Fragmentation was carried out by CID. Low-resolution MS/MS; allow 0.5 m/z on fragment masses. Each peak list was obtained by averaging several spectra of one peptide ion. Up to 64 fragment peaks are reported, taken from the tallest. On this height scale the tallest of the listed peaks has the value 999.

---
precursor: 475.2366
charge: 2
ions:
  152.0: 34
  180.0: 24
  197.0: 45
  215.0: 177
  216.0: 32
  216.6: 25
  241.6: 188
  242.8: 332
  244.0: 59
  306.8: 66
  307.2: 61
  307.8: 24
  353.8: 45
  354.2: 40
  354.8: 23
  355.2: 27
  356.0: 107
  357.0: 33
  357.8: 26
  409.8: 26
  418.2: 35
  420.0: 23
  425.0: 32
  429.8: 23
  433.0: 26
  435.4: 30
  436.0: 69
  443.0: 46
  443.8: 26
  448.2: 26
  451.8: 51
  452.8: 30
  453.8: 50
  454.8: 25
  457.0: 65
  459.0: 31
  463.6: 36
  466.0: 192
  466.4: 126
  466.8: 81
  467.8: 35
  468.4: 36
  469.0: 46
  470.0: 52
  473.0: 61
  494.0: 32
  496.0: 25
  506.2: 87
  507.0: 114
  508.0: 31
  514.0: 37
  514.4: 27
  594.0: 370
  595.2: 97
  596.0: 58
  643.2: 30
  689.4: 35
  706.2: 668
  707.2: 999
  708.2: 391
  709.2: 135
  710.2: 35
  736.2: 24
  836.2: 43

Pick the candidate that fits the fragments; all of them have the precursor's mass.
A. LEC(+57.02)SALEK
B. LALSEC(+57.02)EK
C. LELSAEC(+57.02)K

LELSAEC(+57.02)K, labeled C.

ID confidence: 0.99
Peak labels: 306.8 y2; 436.0 y3; 507.0 y4; 594.0 y5; 707.2 y6; 836.2 y7; 242.8 b2; 356.0 b3; 443.0 b4; 514.0 b5; 643.2 b6; 425.0 b4-H2O; 496.0 b5-H2O; 215.0 a2; 466.0 precursor-H2O(2+); 357.0 b3 isotope; 508.0 y4 isotope; 708.2 y6 isotope